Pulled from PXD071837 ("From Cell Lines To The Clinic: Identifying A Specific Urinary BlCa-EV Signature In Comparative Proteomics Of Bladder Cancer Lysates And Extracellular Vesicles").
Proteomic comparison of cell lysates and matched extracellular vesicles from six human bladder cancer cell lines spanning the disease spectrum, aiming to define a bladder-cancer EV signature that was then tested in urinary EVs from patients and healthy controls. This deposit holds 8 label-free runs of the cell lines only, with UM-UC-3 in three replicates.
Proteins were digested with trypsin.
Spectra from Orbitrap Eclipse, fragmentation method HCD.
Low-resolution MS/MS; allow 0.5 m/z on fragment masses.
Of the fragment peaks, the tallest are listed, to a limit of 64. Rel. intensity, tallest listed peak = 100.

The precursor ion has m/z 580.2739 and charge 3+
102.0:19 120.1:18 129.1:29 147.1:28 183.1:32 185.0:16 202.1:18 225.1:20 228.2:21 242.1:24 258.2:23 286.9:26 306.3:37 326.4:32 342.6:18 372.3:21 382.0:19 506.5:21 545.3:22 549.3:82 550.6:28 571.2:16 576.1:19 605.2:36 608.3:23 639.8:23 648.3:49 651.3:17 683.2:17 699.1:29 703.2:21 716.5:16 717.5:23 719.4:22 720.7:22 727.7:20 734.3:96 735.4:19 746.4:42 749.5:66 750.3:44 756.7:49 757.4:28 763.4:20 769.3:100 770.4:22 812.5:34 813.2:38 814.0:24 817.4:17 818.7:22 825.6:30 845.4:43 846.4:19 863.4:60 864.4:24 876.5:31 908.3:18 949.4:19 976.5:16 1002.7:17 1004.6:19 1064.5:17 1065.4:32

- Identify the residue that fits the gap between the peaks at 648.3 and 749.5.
  Delta = 101.2; match: threonine (T) (residue mass 101.0).

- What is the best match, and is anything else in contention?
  {"LNDGFKDEATVNEMR": 0.99}

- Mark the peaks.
  120.1 Imm-F, 228.2 b2, 306.3 y2, 372.3 a4, 549.3 y4, 648.3 y5, 699.1 y12 2+, 717.5 b13 2+, 749.5 y6, 756.7 y13 2+, 813.2 y14 2+, 949.4 y8, 1064.5 y9

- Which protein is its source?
  Solute carrier family 12 member 3 (SLC12A3, P55017), residues 920 to 934.